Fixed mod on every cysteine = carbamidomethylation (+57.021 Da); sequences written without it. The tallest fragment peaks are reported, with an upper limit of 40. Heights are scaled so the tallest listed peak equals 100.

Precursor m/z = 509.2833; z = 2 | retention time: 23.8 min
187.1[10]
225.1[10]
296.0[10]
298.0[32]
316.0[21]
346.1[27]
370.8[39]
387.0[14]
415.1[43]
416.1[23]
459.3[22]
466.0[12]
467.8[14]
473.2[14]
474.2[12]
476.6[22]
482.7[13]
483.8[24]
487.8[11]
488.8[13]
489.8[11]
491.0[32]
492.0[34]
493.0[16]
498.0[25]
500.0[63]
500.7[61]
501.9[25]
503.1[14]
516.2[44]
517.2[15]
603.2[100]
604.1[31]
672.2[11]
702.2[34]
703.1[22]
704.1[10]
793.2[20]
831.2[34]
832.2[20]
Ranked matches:
- VSEVSGIQAK	almost certain, 99%
Formula: C43H76N12O16
Calculated monoisotopic mass: 1016.5502 Da
Mass error: +1.8 ppm
Explained intensity: 52%
Backbone bonds with an ion: 6 of 9
Measured neutral mass: 1016.552 Da
Peak assignments: y6 (603.2); precursor-H2O(2+) (500.0); y5 (516.2); b4 (415.1); y7 (702.2); y8 (831.2); b3-H2O (298.0); y6+i (604.1); y3 (346.1); y4 (459.3); b3 (316.0); y8+i (832.2); y5+i (517.2); a4 (387.0); b7 (672.2); b2 (187.1)

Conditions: The proteins had been digested by trypsin. Fragmentation was carried out by CID. Fragment tolerance: 0.5 m/z.